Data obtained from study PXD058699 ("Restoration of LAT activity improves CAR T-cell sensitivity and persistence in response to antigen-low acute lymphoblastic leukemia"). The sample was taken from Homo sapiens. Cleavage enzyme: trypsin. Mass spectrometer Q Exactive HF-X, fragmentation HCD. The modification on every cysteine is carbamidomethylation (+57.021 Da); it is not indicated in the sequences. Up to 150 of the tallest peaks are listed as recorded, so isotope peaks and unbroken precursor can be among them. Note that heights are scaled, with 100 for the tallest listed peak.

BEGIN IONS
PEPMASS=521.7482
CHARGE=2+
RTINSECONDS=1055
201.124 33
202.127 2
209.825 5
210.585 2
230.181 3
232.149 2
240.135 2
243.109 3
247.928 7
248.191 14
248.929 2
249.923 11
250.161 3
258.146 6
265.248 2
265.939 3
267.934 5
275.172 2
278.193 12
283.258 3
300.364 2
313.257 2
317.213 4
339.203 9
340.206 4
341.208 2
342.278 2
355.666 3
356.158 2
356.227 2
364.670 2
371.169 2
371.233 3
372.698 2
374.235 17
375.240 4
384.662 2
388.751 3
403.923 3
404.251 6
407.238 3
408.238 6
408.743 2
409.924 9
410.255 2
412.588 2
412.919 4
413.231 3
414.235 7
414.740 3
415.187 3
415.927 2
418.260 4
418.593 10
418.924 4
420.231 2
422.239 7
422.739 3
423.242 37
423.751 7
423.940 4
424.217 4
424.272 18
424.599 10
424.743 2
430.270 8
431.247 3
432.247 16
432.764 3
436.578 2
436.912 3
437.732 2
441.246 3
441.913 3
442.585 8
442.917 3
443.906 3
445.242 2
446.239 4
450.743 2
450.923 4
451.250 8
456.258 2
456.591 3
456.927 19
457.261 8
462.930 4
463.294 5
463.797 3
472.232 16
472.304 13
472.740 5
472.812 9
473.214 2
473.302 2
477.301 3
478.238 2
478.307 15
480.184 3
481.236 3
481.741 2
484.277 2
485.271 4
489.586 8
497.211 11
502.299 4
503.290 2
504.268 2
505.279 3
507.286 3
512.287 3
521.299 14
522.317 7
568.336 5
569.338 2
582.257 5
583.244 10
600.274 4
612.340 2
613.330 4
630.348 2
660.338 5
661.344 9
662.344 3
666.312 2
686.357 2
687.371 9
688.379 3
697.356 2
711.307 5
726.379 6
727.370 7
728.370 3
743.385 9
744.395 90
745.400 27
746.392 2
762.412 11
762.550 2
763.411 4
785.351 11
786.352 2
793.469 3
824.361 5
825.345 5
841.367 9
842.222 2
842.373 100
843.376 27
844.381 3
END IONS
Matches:
* SLGGQQGS(ph)PK(+4), 0.99
Mods: phosphorylation on S8 and a SILAC label on K10
Chemical formula: C39H64[2H]4N13O18P
Calculated mass: 1041.4794 Da
Share of listed intensity explained: 41%
Bonds covered: 7 of 9
Source protein: IQ motif and SEC7 domain-containing protein 1 (IQSEC1, Q6DN90)
Position in protein: 410-419
Species: Homo sapiens
Ions assigned: 201.124 -> b2+ | 202.127 -> b2+ isotope | 230.181 -> y2-H2O+ | 240.135 -> b3-H2O+ | 243.109 -> internal GGQ | 248.191 -> y2+ | 258.146 -> b3+ | 317.213 -> y3-H3PO4+ | 355.666 -> y6-H2O++ | 356.158 -> y6-NH3++ | 364.670 -> y6++ | 371.169 -> internal GGQQ | 372.698 -> y8-H3PO4++ | 374.235 -> y4-H3PO4+ | 375.240 -> y4-H3PO4+ isotope | 384.662 -> y7-NH3++ | 415.187 -> y3+ | 478.238 -> y9++ | 502.299 -> y5-H3PO4+ | 582.257 -> y5-H2O+ | 583.244 -> y5-NH3+ | 600.274 -> y5+ | 630.348 -> y6-H3PO4+ | 687.371 -> y7-H3PO4+ | 688.379 -> y7-H3PO4+ isotope | 711.307 -> y6-NH3+ | 744.395 -> y8-H3PO4+ | 745.400 -> y8-H3PO4+ isotope | 785.351 -> y7+ | 786.352 -> y7+ isotope | 824.361 -> y8-H2O+ | 825.345 -> y8-NH3+ | 842.373 -> y8+ | 843.376 -> y8+ isotope | 844.381 -> y8+ 2nd isotope